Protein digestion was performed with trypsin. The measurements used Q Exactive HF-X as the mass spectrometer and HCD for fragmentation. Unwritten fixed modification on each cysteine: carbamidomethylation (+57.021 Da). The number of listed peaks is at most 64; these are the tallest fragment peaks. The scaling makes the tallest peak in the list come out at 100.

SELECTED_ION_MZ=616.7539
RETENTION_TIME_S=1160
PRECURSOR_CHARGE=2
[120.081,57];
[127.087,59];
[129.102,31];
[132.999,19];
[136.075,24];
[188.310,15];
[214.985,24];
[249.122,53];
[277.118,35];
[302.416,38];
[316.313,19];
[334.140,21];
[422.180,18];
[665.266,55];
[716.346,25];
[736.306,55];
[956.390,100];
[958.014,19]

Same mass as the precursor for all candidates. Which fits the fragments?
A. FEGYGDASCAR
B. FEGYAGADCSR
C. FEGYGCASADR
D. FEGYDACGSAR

B, FEGYAGADCSR.

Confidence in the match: 0.99
Annotated peaks: 956.390 -> y(9), 120.081 -> immonium F, 665.266 -> y(6), 736.306 -> y(7), 249.122 -> a(2), 277.118 -> b(2), 136.075 -> immonium Y, 334.140 -> b(3), 422.180 -> y(3)